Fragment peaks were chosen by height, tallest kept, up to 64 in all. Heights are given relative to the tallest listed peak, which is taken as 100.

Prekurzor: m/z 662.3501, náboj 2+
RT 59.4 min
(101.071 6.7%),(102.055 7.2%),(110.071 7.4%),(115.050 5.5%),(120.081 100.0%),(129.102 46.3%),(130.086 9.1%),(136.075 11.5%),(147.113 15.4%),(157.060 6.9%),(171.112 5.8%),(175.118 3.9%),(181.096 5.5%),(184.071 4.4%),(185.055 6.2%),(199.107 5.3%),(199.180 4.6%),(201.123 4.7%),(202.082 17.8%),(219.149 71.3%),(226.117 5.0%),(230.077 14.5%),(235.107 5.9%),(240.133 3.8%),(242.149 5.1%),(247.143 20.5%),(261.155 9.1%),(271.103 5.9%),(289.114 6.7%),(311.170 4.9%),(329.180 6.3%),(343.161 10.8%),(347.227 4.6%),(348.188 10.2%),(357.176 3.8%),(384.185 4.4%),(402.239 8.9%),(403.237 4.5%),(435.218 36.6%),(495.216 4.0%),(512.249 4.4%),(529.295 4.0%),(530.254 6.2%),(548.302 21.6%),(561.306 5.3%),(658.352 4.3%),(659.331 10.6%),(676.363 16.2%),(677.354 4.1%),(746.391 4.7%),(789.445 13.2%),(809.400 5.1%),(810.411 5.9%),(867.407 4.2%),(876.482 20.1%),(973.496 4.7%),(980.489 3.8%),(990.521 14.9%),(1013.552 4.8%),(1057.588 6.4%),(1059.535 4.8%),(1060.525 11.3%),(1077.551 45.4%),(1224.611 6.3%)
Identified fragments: 147.113 = y1, 261.155 = y2, 348.188 = y3, 435.218 = y4, 548.302 = y5, 676.363 = y6, 789.445 = y7, 876.482 = y8, 990.521 = y9, 1077.551 = y10, 1224.611 = y11, 247.143 = b2, 129.102 = y1-H2O, 130.086 = y1-NH3, 658.352 = y6-H2O, 659.331 = y6-NH3, 973.496 = y9-NH3, 1059.535 = y10-H2O, 1060.525 = y10-NH3, 219.149 = a2, 184.071 = SN-H2O internal, 201.123 = SL internal, 202.082 = SN internal, 235.107 = FS internal, 242.149 = LQ internal, 271.103 = SNS-H2O internal, 289.114 = SNS internal, 311.170 = SLQ-H2O internal, 329.180 = SLQ internal, 101.071 = Imm-Q, 120.081 = Imm-F
Top candidate: VFSNSLQISSNK
Probability: 0.99
Elemental formula: C57H94N16O20 | Theoretical neutral mass: 1322.6830 Da | Precursor mass error: +2.0 ppm | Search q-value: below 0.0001 | Protein match: Ig-like domain-containing protein (MEDL_46738, A0A8S3TW36) | Protein's organism: Mytilus edulis | Neutral mass: 1322.686 Da | Order taken from the database: none

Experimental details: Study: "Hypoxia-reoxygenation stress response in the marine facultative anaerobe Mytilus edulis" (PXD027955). Biological source: Mytilus edulis. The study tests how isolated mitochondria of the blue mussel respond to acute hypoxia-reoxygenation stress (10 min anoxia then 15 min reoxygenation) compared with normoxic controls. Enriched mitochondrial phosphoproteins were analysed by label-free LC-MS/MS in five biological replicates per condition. Recorded for this sample: material: digestive gland mitochondria; extract: phosphoprotein enrichment; treatment: normoxic control. The enzyme used for digestion was trypsin. MS used: Q Exactive.